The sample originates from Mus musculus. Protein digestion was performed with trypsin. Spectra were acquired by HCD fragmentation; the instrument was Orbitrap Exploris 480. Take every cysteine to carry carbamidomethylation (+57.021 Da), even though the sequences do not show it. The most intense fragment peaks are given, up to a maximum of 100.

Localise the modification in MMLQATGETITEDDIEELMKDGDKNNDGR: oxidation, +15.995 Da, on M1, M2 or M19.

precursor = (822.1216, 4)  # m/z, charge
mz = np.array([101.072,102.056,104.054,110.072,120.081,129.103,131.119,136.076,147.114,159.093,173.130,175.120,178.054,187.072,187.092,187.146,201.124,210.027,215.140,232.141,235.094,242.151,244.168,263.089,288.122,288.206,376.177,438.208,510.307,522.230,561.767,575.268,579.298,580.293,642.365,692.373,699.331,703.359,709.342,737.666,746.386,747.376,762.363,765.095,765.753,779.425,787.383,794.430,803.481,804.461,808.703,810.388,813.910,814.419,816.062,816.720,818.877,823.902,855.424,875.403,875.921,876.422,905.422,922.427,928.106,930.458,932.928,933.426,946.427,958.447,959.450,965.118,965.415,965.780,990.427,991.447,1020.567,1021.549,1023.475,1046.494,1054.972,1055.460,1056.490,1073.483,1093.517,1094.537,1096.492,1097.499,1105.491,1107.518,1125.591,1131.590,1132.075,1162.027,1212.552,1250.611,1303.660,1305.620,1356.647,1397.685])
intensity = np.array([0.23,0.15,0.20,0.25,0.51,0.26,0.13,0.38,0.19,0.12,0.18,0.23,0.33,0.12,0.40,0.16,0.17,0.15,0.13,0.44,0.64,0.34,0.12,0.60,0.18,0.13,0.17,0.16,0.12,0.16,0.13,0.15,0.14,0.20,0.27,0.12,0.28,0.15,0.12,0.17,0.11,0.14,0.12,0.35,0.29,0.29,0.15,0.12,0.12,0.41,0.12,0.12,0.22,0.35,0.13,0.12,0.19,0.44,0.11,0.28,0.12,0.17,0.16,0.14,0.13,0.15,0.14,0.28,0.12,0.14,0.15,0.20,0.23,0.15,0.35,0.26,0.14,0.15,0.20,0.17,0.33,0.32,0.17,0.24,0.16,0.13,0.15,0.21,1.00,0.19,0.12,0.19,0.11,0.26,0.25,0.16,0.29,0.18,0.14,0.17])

The modified residue is M19: MMLQATGETITEDDIEELM[Oxidation]KDGDKNNDGR. Compatible with b2 at 263.089, y18++ at 1054.972 and y19++ at 1105.491: M19. Not compatible: M2. With the modification on M19 there is a fit to b2 at 263.089, y18++ at 1054.972 and y19++ at 1105.491; with it on M1 there is not.

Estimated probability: 99%
Fragment annotation: y1 at 175.120; y2 at 232.141; y6 at 703.359; y8 at 875.403; y8++ at 438.208; y9 at 990.427; y14++ at 818.877; y16++ at 932.928; y18++ at 1054.972; y19++ at 1105.491; y20++ at 1162.027; y21++ at 1212.552; y21+++ at 808.703; y25+++ at 928.106; b2 at 263.089; b3 at 376.177; b5 at 575.268; y19-CH4SO++ at 1073.483; y19-H2O++ at 1096.492; a2 at 235.094; internal-TGE at 288.122; Imm-Q at 101.072; Imm-E at 102.056; Imm-M at 104.054; y16++ isotope at 933.426